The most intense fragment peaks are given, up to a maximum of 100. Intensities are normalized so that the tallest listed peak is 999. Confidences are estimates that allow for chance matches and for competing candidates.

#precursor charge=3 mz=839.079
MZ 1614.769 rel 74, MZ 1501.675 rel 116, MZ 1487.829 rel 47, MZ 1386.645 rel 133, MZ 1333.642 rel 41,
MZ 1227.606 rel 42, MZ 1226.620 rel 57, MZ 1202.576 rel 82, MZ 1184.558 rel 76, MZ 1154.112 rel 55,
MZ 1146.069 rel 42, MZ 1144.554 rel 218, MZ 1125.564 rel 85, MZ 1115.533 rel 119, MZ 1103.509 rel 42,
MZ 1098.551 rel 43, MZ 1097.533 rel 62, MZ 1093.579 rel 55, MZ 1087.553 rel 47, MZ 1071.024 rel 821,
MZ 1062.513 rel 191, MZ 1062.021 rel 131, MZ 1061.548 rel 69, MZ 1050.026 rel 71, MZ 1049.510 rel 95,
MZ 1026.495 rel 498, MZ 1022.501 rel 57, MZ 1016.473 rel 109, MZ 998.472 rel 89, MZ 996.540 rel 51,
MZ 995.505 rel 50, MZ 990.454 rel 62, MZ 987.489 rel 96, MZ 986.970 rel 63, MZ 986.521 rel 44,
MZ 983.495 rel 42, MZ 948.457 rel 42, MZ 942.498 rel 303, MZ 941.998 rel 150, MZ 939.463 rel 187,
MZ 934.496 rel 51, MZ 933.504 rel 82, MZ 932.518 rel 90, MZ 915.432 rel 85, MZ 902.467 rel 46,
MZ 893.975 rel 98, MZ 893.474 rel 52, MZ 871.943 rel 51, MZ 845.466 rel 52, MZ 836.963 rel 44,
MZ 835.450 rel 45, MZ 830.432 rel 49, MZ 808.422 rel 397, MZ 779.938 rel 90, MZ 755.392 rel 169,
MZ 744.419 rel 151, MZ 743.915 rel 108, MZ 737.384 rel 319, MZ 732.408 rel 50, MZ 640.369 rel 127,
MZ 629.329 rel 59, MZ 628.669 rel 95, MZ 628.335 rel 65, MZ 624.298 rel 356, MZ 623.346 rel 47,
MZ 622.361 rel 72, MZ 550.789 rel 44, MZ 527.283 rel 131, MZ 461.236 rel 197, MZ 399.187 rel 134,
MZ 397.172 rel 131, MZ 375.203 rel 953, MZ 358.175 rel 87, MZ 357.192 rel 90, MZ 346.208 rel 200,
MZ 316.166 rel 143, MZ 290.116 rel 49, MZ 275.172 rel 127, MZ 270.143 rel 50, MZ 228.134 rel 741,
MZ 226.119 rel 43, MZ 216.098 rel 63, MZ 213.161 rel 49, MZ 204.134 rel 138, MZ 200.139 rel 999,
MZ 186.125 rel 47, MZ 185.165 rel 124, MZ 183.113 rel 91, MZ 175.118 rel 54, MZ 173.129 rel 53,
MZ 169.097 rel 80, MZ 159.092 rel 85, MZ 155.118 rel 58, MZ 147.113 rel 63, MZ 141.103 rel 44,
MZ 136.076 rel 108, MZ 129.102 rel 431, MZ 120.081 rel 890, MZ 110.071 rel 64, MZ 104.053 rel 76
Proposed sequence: NLFPATEKLDGCTVSMALYDAAGK
P(correct): 0.99
Modified residues: none
Elemental formula: C110H175N27O36S2
Theoretical neutral mass: 2514.2134 Da
Explained intensity: 68%
Protein match: beta-galactosidase (Amuc_0824, B2UQC2)
Neutral mass: 2514.215 Da
Residues the ladder does not order: N1-L2, T6-K8, G11-C12
Peak identities: [(200.139, "a2"), (375.203, "b3"), (120.081, "imm. F"), (1071.024, "y21++"), (228.134, "b2"), (1026.495, "y10"), (129.102, "y1-H2O"), (808.422, "y8"), (624.298, "y6"), (737.384, "y7"), (1144.554, "y22++"), (346.208, "y4"), (461.236, "y5"), (1062.513, "y21-NH3++"), (939.463, "y9"), (316.166, "FPA internal"), (204.134, "y2"), (399.187, "PATE internal"), (1386.645, "y14"), (527.283, "PATEK internal"), (1062.021, "y21-H2O++"), (275.172, "y3"), (640.369, "PATEKL internal"), (1501.675, "y15"), (136.076, "imm. Y"), (357.192, "b3-H2O"), (358.175, "b3-NH3"), (1125.564, "y11"), (169.097, "PA internal"), (104.053, "imm. M"), (1614.769, "y16"), (147.113, "y1"), (986.970, "y19++"), (1226.620, "y12"), (1022.501, "y20++"), (270.143, "PAT internal"), (290.116, "SMA internal"), (186.125, "y2-H2O"), (141.103, "PA-CO internal")]

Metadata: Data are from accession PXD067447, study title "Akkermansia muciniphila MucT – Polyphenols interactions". Taxonomy: Akkermansia muciniphila ATCC BAA-835. Sample conditions: strain: MucT (ATCC BAA-835); material: cells; medium: basal medium; treatment: vehicle control; time: 12 h. For digestion, trypsin was used. The measurements used Orbitrap Exploris 480 as the mass spectrometer and HCD for fragmentation.